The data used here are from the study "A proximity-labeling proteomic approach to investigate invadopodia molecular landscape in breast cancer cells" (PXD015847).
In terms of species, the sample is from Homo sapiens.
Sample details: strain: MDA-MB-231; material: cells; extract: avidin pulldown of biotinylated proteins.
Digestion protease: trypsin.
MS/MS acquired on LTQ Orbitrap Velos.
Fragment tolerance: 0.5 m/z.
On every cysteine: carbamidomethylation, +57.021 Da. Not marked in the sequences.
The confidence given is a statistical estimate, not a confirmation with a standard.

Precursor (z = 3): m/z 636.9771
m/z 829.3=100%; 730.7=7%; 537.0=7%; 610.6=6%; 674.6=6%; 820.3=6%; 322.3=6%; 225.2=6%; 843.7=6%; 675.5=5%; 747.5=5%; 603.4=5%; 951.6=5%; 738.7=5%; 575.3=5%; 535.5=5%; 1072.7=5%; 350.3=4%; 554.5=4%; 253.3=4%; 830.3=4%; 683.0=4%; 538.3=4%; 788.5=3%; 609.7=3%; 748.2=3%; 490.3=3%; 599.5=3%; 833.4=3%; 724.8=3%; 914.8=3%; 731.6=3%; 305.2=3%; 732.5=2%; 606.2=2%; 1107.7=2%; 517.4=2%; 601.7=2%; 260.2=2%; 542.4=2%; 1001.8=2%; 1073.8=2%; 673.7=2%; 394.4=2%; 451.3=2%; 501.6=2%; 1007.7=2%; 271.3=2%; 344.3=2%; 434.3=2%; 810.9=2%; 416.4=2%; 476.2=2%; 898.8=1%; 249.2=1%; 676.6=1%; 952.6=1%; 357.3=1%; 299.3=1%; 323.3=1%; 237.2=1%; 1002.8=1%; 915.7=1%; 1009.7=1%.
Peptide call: (+26)-IIYEQEGVYIHSSCGK
Confidence: 0.80
Explained peaks:
m/z 829.3=100% [y14^2+]; 730.7=7% [none]; 537.0=7% [none]; 610.6=6% [none]; 674.6=6% [none]; 820.3=6% [none]; 322.3=6% [none]; 225.2=6% [a2]; 843.7=6% [none]; 675.5=5% [none]; 747.5=5% [y13^2+]; 603.4=5% [none]; 951.6=5% [y8]; 738.7=5% [none]; 575.3=5% [none]; 535.5=5% [none]; 1072.7=5% [none]; 350.3=4% [none]; 554.5=4% [y10^2+]; 253.3=4% [b2]; 830.3=4% [none]; 683.0=4% [y12^2+]; 538.3=4% [y5]; 788.5=3% [y7]; 609.7=3% [none]; 748.2=3% [none]; 490.3=3% [none]; 599.5=3% [none]; 833.4=3% [none]; 724.8=3% [none]; 914.8=3% [none]; 731.6=3% [none]; 305.2=3% [none]; 732.5=2% [none]; 606.2=2% [none]; 1107.7=2% [y10]; 517.4=2% [none]; 601.7=2% [none]; 260.2=2% [none]; 542.4=2% [none]; 1001.8=2% [none]; 1073.8=2% [none]; 673.7=2% [none]; 394.4=2% [none]; 451.3=2% [none]; 501.6=2% [none]; 1007.7=2% [none]; 271.3=2% [none]; 344.3=2% [none]; 434.3=2% [none]; 810.9=2% [none]; 416.4=2% [b3]; 476.2=2% [none]; 898.8=1% [none]; 249.2=1% [none]; 676.6=1% [none]; 952.6=1% [y8 isotope]; 357.3=1% [none]; 299.3=1% [none]; 323.3=1% [none]; 237.2=1% [none]; 1002.8=1% [none]; 915.7=1% [none]; 1009.7=1% [none].